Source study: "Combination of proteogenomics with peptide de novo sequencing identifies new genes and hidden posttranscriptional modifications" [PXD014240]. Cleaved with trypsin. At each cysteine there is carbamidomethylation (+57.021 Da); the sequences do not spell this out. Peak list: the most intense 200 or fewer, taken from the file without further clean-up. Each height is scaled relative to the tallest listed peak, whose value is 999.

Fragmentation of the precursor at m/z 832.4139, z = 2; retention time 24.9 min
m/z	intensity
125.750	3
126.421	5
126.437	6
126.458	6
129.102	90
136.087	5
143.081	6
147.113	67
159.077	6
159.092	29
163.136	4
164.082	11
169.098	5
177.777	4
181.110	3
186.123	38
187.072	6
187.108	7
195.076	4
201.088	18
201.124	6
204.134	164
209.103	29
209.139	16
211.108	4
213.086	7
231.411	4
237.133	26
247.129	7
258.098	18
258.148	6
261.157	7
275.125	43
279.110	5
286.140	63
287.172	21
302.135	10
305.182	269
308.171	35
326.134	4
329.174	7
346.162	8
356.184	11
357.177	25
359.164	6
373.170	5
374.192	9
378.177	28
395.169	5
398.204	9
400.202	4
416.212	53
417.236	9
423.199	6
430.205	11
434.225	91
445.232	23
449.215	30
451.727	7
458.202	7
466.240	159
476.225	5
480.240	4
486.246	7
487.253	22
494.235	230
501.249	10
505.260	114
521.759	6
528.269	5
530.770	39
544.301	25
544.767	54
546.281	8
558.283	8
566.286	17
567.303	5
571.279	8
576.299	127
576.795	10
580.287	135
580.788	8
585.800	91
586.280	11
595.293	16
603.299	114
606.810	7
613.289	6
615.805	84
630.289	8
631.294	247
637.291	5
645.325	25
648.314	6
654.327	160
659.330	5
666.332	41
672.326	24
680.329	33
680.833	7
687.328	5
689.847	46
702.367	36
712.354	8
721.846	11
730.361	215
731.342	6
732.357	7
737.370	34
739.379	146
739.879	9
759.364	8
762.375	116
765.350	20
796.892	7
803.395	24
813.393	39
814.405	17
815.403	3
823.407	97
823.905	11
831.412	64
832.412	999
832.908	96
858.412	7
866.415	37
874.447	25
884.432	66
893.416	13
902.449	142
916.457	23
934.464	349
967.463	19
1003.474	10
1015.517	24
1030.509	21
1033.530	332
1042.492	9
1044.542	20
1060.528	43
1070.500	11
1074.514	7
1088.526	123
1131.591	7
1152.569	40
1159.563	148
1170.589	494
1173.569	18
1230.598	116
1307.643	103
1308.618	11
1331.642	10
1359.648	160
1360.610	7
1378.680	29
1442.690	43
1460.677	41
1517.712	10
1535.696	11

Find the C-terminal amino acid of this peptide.
It is lysine (K).

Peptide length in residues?
Residue count: 16.

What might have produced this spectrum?
ADVAHHVTAWAAETGK, probability 99%

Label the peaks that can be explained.
129.102 y1-H2O, 143.081 int(AA), 147.113 y1, 159.077 a2, 159.092 W immonium, 181.110 int(AH-CO), 186.123 y2-H2O, 187.072 b2, 187.108 y2-NH3, 201.088 int(AE), 201.124 int(VT), 204.134 y2, 209.103 int(AH), 209.139 int(HV-CO), 237.133 int(HV), 247.129 int(HH-CO), 258.148 a3, 275.125 int(HH), 286.140 b3, 287.172 y3-H2O, 302.135 int(AET), 305.182 y3, 308.171 int(VAH), 346.162 int(AHH), 357.177 b4, 373.170 int(AAET), 374.192 int(HHV), 416.212 b8^2, 423.199 int(DVAH), 430.205 int(TAWA), 434.225 y4, 445.232 int(VAHH), 451.727 b9^2, 458.202 int(WAAE), 466.240 a5, 476.225 b5-H2O, 487.253 y5-H2O, 494.235 b5, 505.260 y5, 544.767 b10^2, 558.283 y6-H2O, 571.279 b11-H2O^2, 576.299 y6, 580.287 b11^2, 580.788 b11^2 M+1, 585.800 y11^2, 603.299 a6, 613.289 b6-H2O, 615.805 b12^2, 631.294 b6, 645.325 y12-H2O^2, 654.327 y12^2, 680.329 b13^2, 680.833 b13^2 M+1, 689.847 y13^2, 702.367 a7, 712.354 b7-H2O, 721.846 b14-H2O^2, 730.361 b7, 739.379 y14^2, 739.879 y14^2 M+1, 759.364 b15^2, 762.375 y7, 796.892 y15^2, 813.393 b8-H2O, 823.407 prec-H2O^2, 823.905 prec-H2O^2 M+1, 832.412 prec^2, 832.908 prec^2 M+1, 874.447 a9, 884.432 b9-H2O, 902.449 b9, 916.457 y9-H2O, 934.464 y9, 1015.517 y10-H2O, 1033.530 y10, 1060.528 a10, 1088.526 b10, 1152.569 y11-H2O, 1159.563 b11, 1170.589 y11, 1230.598 b12, 1307.643 y12, 1331.642 a13, 1359.648 b13, 1378.680 y13, 1442.690 b14-H2O, 1460.677 b14, 1517.712 b15

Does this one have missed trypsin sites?
No site was missed.

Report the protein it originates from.
PH domain-containing protein (SMACR_00211, A0A8S9A1B3), residues 125 to 140.

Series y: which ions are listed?
y1, y2, y3, y4, y5, y6, y7, y9, y10, y11, y12, y13, y14 and y15.

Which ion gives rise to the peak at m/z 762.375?
Ion: y7. m/z: 762.375. Corresponds to the last 7 residues (WAAETGK), charge 1+.